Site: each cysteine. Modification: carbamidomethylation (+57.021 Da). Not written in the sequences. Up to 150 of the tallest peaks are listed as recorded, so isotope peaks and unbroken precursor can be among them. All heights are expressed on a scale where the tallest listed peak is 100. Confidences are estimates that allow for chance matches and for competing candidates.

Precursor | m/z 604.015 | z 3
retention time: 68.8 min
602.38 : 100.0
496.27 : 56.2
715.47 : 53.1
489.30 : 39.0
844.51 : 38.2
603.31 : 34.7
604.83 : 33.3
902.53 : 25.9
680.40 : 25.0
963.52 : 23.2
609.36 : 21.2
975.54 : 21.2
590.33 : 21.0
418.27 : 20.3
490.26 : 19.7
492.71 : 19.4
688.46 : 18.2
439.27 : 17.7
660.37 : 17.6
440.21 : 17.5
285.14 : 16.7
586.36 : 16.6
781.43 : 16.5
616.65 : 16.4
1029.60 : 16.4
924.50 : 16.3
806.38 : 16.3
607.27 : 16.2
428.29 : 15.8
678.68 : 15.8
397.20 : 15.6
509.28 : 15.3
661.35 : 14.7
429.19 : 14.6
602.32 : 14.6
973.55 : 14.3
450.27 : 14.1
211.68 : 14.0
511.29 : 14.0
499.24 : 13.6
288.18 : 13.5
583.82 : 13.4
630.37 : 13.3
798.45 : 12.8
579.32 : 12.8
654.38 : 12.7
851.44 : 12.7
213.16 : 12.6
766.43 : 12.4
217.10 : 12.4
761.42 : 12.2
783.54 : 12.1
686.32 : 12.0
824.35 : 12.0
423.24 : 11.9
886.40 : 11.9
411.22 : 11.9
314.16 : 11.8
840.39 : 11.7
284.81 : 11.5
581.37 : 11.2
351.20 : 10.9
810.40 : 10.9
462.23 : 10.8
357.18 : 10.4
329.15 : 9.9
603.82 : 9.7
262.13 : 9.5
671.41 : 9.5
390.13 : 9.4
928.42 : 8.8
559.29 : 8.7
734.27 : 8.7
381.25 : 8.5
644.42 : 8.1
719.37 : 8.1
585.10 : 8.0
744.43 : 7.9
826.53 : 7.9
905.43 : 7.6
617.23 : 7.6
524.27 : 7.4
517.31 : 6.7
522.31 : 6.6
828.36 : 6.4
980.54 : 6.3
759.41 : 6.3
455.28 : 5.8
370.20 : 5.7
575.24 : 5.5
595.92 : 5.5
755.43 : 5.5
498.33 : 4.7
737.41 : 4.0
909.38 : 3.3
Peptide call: PALVDLATGQEILATGIK [99%]
Chemical formula: C81H140N20O26; Calculated monoisotopic mass: 1809.0248 Da; Intensity explained: 27%; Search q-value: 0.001; Observed mass: 1809.023 Da; Cleavage: one end was not made by the enzyme; Order not shown by the fragments: P1-V4, G9-Q10, T15-K18
Ion assignments: b4 (381.25), y4 (418.27), y5 (489.30), b5 (496.27), y6 (602.38), b6 (609.36), b7 (680.40), y7 (715.47), b8 (781.43), y8 (844.51), y10 (1029.60)

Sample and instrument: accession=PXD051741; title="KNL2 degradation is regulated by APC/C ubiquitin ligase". The sample comes from Arabidopsis thaliana. Recorded for this sample: extract: IgG bead affinity purification, in-gel tryptic digest. Proteins were cut into peptides with trypsin. Data were collected on maXis.